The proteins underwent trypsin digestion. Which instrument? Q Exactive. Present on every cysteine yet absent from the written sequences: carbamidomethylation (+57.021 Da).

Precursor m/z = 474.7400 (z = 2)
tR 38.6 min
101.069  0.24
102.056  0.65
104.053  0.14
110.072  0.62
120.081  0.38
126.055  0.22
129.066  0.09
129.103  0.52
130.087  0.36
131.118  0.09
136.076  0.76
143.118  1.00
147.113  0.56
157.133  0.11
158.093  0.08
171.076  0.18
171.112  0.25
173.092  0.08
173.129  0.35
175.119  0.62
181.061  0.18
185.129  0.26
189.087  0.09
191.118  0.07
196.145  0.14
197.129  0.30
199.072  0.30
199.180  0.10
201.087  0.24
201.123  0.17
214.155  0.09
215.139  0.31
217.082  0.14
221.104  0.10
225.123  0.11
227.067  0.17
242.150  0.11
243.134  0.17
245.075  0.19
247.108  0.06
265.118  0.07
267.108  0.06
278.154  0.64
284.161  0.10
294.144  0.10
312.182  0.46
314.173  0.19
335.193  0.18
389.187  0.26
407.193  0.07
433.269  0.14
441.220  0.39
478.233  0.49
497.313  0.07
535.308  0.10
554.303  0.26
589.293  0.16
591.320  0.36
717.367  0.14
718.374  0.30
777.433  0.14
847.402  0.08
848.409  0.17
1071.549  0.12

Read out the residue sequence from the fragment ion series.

With m/z 474.7400 and charge 2+, the precursor has a neutral mass of 947.465 Da.

y series, C-terminal end first, starting from the mass of water plus a proton (19.018):
y1 147.113: +128.095 = K
y2 278.154: +131.041 = M
y3 407.193: +129.039 = E
y4 478.233: +71.040 = A
y5 591.320: +113.087 = L/I
Last y ion to MH+: 357.15 = a gap, left open

Putting the steps together: [357.15]LAEMK. This is not a full sequence. L = Leu or Ile.

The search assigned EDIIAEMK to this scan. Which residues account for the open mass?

Gap 357.15 -> EDI (357.154)
The peptide's calculated mass is 947.463 Da.

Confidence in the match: 0.99
Explained peaks:
mz,ion
102.06,a1+
104.05,imm. M
129.10,y1-H2O+
130.09,y1-NH3+
147.11,y1+
217.08,a2+
227.07,b2-H2O+
245.08,b2+
278.15,y2+
314.17,int(IAE)
389.19,y3-H2O+
407.19,y3+
478.23,y4+
591.32,y5+